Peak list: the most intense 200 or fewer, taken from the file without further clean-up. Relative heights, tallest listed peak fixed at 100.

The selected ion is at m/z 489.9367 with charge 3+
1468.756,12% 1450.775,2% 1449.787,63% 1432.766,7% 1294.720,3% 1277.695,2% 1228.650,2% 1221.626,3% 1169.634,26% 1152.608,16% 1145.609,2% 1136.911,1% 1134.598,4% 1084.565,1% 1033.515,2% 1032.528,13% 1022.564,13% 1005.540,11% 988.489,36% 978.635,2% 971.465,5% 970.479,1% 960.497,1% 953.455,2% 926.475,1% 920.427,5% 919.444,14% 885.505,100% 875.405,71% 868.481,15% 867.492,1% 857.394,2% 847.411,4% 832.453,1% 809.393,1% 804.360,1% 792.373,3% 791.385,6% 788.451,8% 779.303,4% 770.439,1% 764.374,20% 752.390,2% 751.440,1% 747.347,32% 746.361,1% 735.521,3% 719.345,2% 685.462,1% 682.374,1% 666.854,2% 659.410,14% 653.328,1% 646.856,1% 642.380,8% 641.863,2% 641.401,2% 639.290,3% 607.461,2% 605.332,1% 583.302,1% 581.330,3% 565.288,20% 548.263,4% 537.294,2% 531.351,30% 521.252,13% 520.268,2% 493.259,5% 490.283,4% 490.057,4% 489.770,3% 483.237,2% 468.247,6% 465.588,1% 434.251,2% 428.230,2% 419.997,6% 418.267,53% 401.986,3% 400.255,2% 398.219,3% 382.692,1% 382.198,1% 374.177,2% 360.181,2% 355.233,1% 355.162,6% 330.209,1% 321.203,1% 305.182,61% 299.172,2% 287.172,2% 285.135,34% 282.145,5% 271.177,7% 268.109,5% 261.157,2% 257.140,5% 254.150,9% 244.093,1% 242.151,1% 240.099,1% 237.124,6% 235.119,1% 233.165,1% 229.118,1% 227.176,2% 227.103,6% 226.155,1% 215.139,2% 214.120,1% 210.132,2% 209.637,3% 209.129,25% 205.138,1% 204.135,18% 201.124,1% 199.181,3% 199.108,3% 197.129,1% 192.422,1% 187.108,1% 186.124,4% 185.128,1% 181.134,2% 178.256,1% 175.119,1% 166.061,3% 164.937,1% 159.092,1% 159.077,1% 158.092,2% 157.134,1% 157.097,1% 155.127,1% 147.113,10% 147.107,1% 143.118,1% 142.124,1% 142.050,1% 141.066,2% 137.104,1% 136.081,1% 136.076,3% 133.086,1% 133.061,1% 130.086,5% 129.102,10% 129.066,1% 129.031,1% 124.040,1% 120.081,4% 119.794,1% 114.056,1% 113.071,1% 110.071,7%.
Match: (+57.02)-QLFHPEQLITGK
Confidence: long shot
Alternative assignments: (+57.02)-QIFHPEQLITGK - long shot
Leucine and isoleucine cannot be told apart here.
Marked peaks (first sequence): 147.11 [y1]; 204.14 [y2]; 305.18 [y3]; 418.27 [y4]; 209.64 [y4++]; 531.35 [y5]; 659.41 [y6]; 330.21 [y6++]; 788.45 [y7]; 885.51 [y8]; 1022.56 [y9]; 1169.63 [y10]; 641.86 [y11++]; 299.17 [b2]; 583.30 [b4]; 809.39 [b6]; 129.10 [y1-H2O]; 130.09 [y1-NH3]; 186.12 [y2-H2O]; 187.11 [y2-NH3]; 287.17 [y3-H2O]; 400.26 [y4-H2O]; 201.12 [y4-NH3++]; 641.40 [y6-H2O]; 642.38 [y6-NH3]; 321.20 [y6-H2O++]; 770.44 [y7-H2O]; 867.49 [y8-H2O]; 868.48 [y8-NH3]; 434.25 [y8-H2O++]; 1005.54 [y9-NH3]; 1152.61 [y10-NH3]; 282.15 [b2-NH3]; 428.23 [b3-H2O]; 565.29 [b4-H2O]; 791.39 [b6-H2O]; 792.37 [b6-NH3]; 919.44 [b7-H2O]; 920.43 [b7-NH3]; 1032.53 [b8-H2O]; 1033.52 [b8-NH3]; 1145.61 [b9-H2O]; 158.09 [a1]; 271.18 [a2]; 141.07 [internal TG-H2O]; 159.08 [internal TG]; 197.13 [internal IT-H2O]; 199.11 [internal PE-CO]; 199.18 [internal LI-CO]; 215.14 [internal IT]; 227.10 [internal PE]; 227.18 [internal LI]; 235.12 [internal HP]; 242.15 [internal QL]; 257.14 [internal FH-CO]; 285.14 [internal FH]; 355.16 [internal PEQ]; 355.23 [internal QLI]; 398.22 [internal LFH]; 468.25 [internal PEQL]; 581.33 [internal PEQLI]; 682.37 [internal PEQLIT]; 110.07 [immonium H]; 120.08 [immonium F]; 205.14 [y2 isotope]

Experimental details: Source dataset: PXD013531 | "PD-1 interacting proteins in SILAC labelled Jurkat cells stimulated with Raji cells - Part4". Organism(s): Homo sapiens. Recorded for this sample: strain: Jurkat T cells with heavy-labelled Raji B cells; material: PD-1-OST affinity-purified complexes from cell lysate; extract: Strep-Tactin affinity purification. Proteins were proteolysed with trypsin. Run on Orbitrap Fusion Lumos. Peaks come from MaxQuant's processed lists, in which most multiply charged fragments are given as 1+.